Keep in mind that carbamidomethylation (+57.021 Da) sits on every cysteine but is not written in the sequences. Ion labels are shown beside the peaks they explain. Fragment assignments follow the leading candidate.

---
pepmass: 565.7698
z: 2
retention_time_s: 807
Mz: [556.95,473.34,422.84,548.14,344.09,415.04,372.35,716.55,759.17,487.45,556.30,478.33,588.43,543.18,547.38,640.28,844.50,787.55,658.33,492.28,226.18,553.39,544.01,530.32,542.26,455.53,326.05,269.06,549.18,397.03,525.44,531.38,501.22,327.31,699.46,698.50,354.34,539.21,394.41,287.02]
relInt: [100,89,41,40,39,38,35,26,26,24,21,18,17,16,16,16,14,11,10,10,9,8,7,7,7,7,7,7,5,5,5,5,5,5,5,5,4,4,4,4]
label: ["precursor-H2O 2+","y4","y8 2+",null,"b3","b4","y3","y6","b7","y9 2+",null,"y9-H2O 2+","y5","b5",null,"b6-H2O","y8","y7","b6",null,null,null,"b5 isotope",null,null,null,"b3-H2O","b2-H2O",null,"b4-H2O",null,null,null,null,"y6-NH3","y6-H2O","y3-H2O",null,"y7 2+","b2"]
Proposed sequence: (fo)-EEGAQDTPKK - 0.90
Modifications: formylation on the N-terminus
Calculated monoisotopic mass: 1129.5251 Da
Precursor error: -0.1 ppm
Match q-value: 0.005

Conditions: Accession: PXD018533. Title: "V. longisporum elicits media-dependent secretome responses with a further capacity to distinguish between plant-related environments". Species of origin: Verticillium longisporum. Sample conditions: strain: Vl43; material: culture supernatant (exoproteome); medium: simulated xylem medium; time: 4 days in test medium after 4 days pre-culture. Proteolytic enzyme: trypsin. Fragment spectra were generated by CID and measured on LTQ Orbitrap Velos. Expect fragment mass errors of up to 0.5 m/z.